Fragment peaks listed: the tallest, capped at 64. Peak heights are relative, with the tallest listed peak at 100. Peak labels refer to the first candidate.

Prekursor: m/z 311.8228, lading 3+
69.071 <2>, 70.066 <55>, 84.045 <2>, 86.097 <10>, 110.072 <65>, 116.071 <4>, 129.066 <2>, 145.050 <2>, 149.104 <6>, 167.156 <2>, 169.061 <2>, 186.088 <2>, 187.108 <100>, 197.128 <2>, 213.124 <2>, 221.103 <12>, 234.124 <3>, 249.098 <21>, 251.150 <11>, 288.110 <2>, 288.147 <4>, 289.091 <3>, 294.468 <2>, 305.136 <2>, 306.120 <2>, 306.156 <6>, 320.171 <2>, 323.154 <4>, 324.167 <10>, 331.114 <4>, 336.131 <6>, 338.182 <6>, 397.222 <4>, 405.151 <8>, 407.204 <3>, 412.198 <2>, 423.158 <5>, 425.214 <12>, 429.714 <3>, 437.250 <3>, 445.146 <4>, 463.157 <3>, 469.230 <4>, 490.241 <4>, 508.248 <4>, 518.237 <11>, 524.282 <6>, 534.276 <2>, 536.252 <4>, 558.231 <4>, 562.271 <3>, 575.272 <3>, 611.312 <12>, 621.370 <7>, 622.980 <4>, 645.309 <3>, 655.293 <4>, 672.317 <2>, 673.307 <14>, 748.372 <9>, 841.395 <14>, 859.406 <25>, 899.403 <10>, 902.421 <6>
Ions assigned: 187.108: y2+ +PA, 324.167: y3+ +H, 437.250: y4+ +I, 524.282: y5+ +S, 611.312: y6+ +S, 306.156: y6++, 748.372: y7+ +H, 186.088: b2+ +GQ, 859.406: y8-NH3+, 429.714: y8-H2O++, 169.061: b2-NH3+, 305.136: b3-H2O+, 306.120: b3-NH3+, 251.150: IH internal, 320.171: SIH-H2O internal, 338.182: SIH internal, 425.214: HSSI internal, 70.066: immonium P, 84.045: immonium Q-NH3, 86.097: immonium L/I, 110.072: immonium H
Match: GQHSSIHPA (prob. 99%)
Modifications: none
Chemical formula: C39H60N14O13
Monoisotopic mass: 932.4464 Da
Bonds covered: 6 of 8
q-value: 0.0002
Order not shown by the fragments: G1-Q2, P8-A9

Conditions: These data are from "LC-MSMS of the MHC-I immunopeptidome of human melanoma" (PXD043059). The sample originates from Homo sapiens. The sample: extract: MHC class I immunoprecipitated peptides. No protease step here; the peptides were measured undigested. Spectra were acquired on orbitrap.